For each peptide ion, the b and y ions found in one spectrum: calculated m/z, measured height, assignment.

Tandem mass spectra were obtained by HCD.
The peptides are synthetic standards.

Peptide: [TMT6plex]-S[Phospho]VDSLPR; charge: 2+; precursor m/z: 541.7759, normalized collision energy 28
```text
peak_mz = 175.1190 | relInt = 0.16 | label = y(1)
peak_mz = 272.1717 | relInt = 0.32 | label = y(2)
peak_mz = 385.2558 | relInt = 0.08 | label = y(3)
peak_mz = 397.1686 | relInt = 0.20 | label = b(1)
peak_mz = 472.2878 | relInt = 1.00 | label = y(4)
peak_mz = 587.3148 | relInt = 0.09 | label = y(5)
peak_mz = 611.2639 | relInt = 0.48 | label = b(3)
peak_mz = 686.3832 | relInt = 0.13 | label = y(6)
peak_mz = 698.2960 | relInt = 0.03 | label = b(4)
peak_mz = 811.3800 | relInt = 0.06 | label = b(5)
```

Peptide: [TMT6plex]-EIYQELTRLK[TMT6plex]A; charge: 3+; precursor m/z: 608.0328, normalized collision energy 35
```text
peak_mz = 359.2128 | relInt = 0.45 | label = b(1)
peak_mz = 447.3128 | relInt = 0.51 | label = y(2)
peak_mz = 465.8185 | relInt = 1.00 | label = y(6) 2+
peak_mz = 472.2969 | relInt = 0.57 | label = b(2)
peak_mz = 560.3969 | relInt = 0.57 | label = y(3)
peak_mz = 594.3691 | relInt = 0.37 | label = y(8) 2+
peak_mz = 631.8508 | relInt = 0.28 | label = b(8) 2+
peak_mz = 635.3602 | relInt = 0.42 | label = b(3)
peak_mz = 675.9008 | relInt = 0.29 | label = y(9) 2+
peak_mz = 732.4428 | relInt = 0.64 | label = y(10) 2+
peak_mz = 763.4188 | relInt = 0.51 | label = b(4)
peak_mz = 892.4614 | relInt = 0.76 | label = b(5)
```

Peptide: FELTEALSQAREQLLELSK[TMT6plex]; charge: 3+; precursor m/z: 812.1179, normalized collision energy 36
```text
peak_mz = 277.1183 | relInt = 1.00 | label = b(2)
peak_mz = 376.2757 | relInt = 0.78 | label = y(1)
peak_mz = 390.2024 | relInt = 0.13 | label = b(3)
peak_mz = 463.3078 | relInt = 0.73 | label = y(2)
peak_mz = 491.2500 | relInt = 0.05 | label = b(4)
peak_mz = 576.3918 | relInt = 0.50 | label = y(3)
peak_mz = 672.9061 | relInt = 0.13 | label = y(9) 2+
peak_mz = 691.3297 | relInt = 0.07 | label = b(6)
peak_mz = 705.4344 | relInt = 0.43 | label = y(4)
peak_mz = 708.4246 | relInt = 0.18 | label = y(10) 2+
peak_mz = 752.3755 | relInt = 0.03 | label = b(13) 2+
peak_mz = 772.4539 | relInt = 0.18 | label = y(11) 2+
peak_mz = 815.9699 | relInt = 0.75 | label = y(12) 2+
peak_mz = 818.5185 | relInt = 0.27 | label = y(5)
peak_mz = 872.5120 | relInt = 0.50 | label = y(13) 2+
peak_mz = 908.0305 | relInt = 0.65 | label = y(14) 2+
peak_mz = 931.6025 | relInt = 0.12 | label = y(6)
peak_mz = 972.5518 | relInt = 0.48 | label = y(15) 2+
peak_mz = 1023.0756 | relInt = 0.70 | label = y(16) 2+
peak_mz = 1059.6611 | relInt = 0.05 | label = y(7)
peak_mz = 1079.6177 | relInt = 0.43 | label = y(17) 2+
```

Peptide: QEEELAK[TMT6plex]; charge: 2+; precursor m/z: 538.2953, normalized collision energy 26
```text
peak_mz = 258.1085 | relInt = 0.14 | label = b(2)
peak_mz = 376.2757 | relInt = 0.44 | label = y(1)
peak_mz = 447.3128 | relInt = 1.00 | label = y(2)
peak_mz = 516.1936 | relInt = 0.09 | label = b(4)
peak_mz = 560.3969 | relInt = 0.38 | label = y(3)
peak_mz = 629.2777 | relInt = 0.06 | label = b(5)
peak_mz = 689.4395 | relInt = 0.17 | label = y(4)
peak_mz = 700.3148 | relInt = 0.06 | label = b(6)
peak_mz = 818.4821 | relInt = 0.27 | label = y(5)
```

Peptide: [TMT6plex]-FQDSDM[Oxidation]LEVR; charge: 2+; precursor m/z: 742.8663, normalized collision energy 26
```text
peak_mz = 175.1190 | relInt = 0.40 | label = y(1)
peak_mz = 274.1874 | relInt = 1.00 | label = y(2)
peak_mz = 377.2386 | relInt = 0.20 | label = b(1)
peak_mz = 620.3242 | relInt = 1.00 | label = b(3)
peak_mz = 663.3494 | relInt = 0.60 | label = y(5)
peak_mz = 822.3831 | relInt = 1.00 | label = b(5)
peak_mz = 865.4084 | relInt = 0.60 | label = y(7)
peak_mz = 1211.5452 | relInt = 0.60 | label = b(8)
```

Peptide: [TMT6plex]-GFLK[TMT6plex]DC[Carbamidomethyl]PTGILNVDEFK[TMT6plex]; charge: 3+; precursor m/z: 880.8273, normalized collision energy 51
```text
peak_mz = 287.1917 | relInt = 0.76 | label = b(1)
peak_mz = 376.2757 | relInt = 0.54 | label = y(1)
peak_mz = 434.2601 | relInt = 0.97 | label = b(2)
peak_mz = 452.8047 | relInt = 0.09 | label = b(4) 2+
peak_mz = 510.3181 | relInt = 1.00 | label = b(5) 2+
peak_mz = 523.3442 | relInt = 0.36 | label = y(2)
peak_mz = 547.3442 | relInt = 0.42 | label = b(3)
peak_mz = 590.3334 | relInt = 0.28 | label = b(6) 2+
peak_mz = 638.8599 | relInt = 0.08 | label = b(7) 2+
peak_mz = 652.3867 | relInt = 0.23 | label = y(3)
peak_mz = 689.3837 | relInt = 0.11 | label = b(8) 2+
peak_mz = 717.8944 | relInt = 0.13 | label = b(9) 2+
peak_mz = 767.4137 | relInt = 0.15 | label = y(4)
peak_mz = 774.4365 | relInt = 0.02 | label = b(10) 2+
peak_mz = 866.4821 | relInt = 0.07 | label = y(5)
peak_mz = 904.6021 | relInt = 0.04 | label = b(4)
peak_mz = 980.5250 | relInt = 0.04 | label = y(6)
peak_mz = 1019.6290 | relInt = 0.16 | label = b(5)
peak_mz = 1179.6597 | relInt = 0.02 | label = b(6)
```

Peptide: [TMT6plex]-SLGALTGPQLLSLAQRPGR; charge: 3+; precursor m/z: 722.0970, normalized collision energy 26
```text
peak_mz = 175.1190 | relInt = 0.24 | label = y(1)
peak_mz = 232.1404 | relInt = 0.02 | label = y(2)
peak_mz = 243.1508 | relInt = 0.05 | label = y(4) 2+
peak_mz = 307.1801 | relInt = 0.03 | label = y(5) 2+
peak_mz = 317.2022 | relInt = 0.34 | label = b(1)
peak_mz = 329.1932 | relInt = 0.64 | label = y(3)
peak_mz = 342.6986 | relInt = 0.06 | label = y(6) 2+
peak_mz = 399.2407 | relInt = 0.08 | label = y(7) 2+
peak_mz = 430.2863 | relInt = 0.21 | label = b(2)
peak_mz = 442.7567 | relInt = 0.13 | label = y(8) 2+
peak_mz = 485.2943 | relInt = 0.06 | label = y(4)
peak_mz = 487.3078 | relInt = 0.20 | label = b(3)
peak_mz = 499.2987 | relInt = 0.13 | label = y(9) 2+
peak_mz = 555.8408 | relInt = 0.09 | label = y(10) 2+
peak_mz = 558.3448 | relInt = 0.66 | label = b(4)
peak_mz = 613.3528 | relInt = 0.08 | label = y(5)
peak_mz = 619.8701 | relInt = 0.01 | label = y(11) 2+
peak_mz = 668.3964 | relInt = 0.28 | label = y(12) 2+
peak_mz = 671.4290 | relInt = 0.80 | label = b(5)
peak_mz = 684.3900 | relInt = 0.24 | label = y(6)
peak_mz = 696.9072 | relInt = 0.30 | label = y(13) 2+
peak_mz = 747.4310 | relInt = 0.25 | label = y(14) 2+
peak_mz = 772.4766 | relInt = 0.83 | label = b(6)
peak_mz = 797.4741 | relInt = 0.13 | label = y(7)
peak_mz = 803.9730 | relInt = 0.17 | label = y(15) 2+
peak_mz = 829.4981 | relInt = 1.00 | label = b(7)
peak_mz = 839.4916 | relInt = 0.12 | label = y(16) 2+
peak_mz = 868.0023 | relInt = 0.51 | label = y(17) 2+
peak_mz = 884.5061 | relInt = 0.39 | label = y(8)
peak_mz = 918.5489 | relInt = 0.36 | label = b(16) 2+
peak_mz = 924.5443 | relInt = 0.35 | label = y(18) 2+
peak_mz = 995.5860 | relInt = 0.28 | label = b(18) 2+
peak_mz = 997.5901 | relInt = 0.28 | label = y(9)
peak_mz = 1054.6094 | relInt = 0.37 | label = b(9)
peak_mz = 1110.6742 | relInt = 0.10 | label = y(10)
peak_mz = 1167.6935 | relInt = 0.12 | label = b(10)
peak_mz = 1238.7328 | relInt = 0.03 | label = y(11)
peak_mz = 1280.7776 | relInt = 0.03 | label = b(11)
peak_mz = 1335.7855 | relInt = 0.03 | label = y(12)
peak_mz = 1367.8096 | relInt = 0.02 | label = b(12)
peak_mz = 1392.8070 | relInt = 0.02 | label = y(13)
peak_mz = 1493.8547 | relInt = 0.02 | label = y(14)
```

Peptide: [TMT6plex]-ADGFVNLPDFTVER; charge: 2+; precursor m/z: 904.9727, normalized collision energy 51
```text
peak_mz = 175.1190 | relInt = 0.94 | label = y(1)
peak_mz = 301.2073 | relInt = 0.36 | label = b(1)
peak_mz = 304.1616 | relInt = 0.18 | label = y(2)
peak_mz = 403.2299 | relInt = 0.07 | label = y(3)
peak_mz = 416.2343 | relInt = 1.00 | label = b(2)
peak_mz = 473.2557 | relInt = 0.79 | label = b(3)
peak_mz = 504.2776 | relInt = 0.05 | label = y(4)
peak_mz = 620.3242 | relInt = 0.83 | label = b(4)
peak_mz = 651.3461 | relInt = 0.20 | label = y(5)
peak_mz = 719.3926 | relInt = 0.22 | label = b(5)
peak_mz = 833.4355 | relInt = 0.26 | label = b(6)
peak_mz = 863.4258 | relInt = 0.02 | label = y(7)
peak_mz = 946.5195 | relInt = 0.01 | label = b(7)
```

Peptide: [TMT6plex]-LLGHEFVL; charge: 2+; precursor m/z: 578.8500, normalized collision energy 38
```text
peak_mz = 231.1703 | relInt = 0.03 | label = y(2)
peak_mz = 325.7130 | relInt = 0.56 | label = b(4) 2+
peak_mz = 343.2543 | relInt = 0.03 | label = b(1)
peak_mz = 390.2343 | relInt = 1.00 | label = b(5) 2+
peak_mz = 456.3383 | relInt = 0.04 | label = b(2)
peak_mz = 463.7685 | relInt = 0.22 | label = b(6) 2+
peak_mz = 513.3598 | relInt = 0.25 | label = b(3)
peak_mz = 650.4187 | relInt = 0.11 | label = b(4)
peak_mz = 779.4613 | relInt = 0.06 | label = b(5)
```